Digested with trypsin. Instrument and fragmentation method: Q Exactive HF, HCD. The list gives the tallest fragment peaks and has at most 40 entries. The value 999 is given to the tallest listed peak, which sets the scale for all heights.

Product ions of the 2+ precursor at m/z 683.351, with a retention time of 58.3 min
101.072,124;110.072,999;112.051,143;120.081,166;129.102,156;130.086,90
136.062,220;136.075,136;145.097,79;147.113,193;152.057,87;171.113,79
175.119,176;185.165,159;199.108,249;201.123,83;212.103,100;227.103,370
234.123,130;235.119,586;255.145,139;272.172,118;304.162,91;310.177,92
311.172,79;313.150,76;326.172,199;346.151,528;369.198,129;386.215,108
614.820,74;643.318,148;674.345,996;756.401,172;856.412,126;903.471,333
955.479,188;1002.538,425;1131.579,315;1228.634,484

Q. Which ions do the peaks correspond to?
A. 101.072 = Imm-Q; 110.072 = Imm-H; 120.081 = Imm-F; 175.119 = y1; 212.103 = internal NP; 227.103 = internal PE; 235.119 = b2; 255.145 = y2-NH3; 272.172 = y2; 326.172 = internal PEV; 346.151 = b3-H2O; 386.215 = y3; 614.820 = y10^2; 643.318 = y5; 674.345 = precursor-H2O^2; 756.401 = y6; 903.471 = y7; 1002.538 = y8; 1131.579 = y9; 1228.634 = y10

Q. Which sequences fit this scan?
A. HPEVFLQENPR [confident, 99%]
Probable second peptide in the scan: TPNVVMIQDGHR (2+, m/z 683.85): 199.108 = b2; 313.150 = b3; 369.198 = y3; 856.412 = y7; 955.479 = y8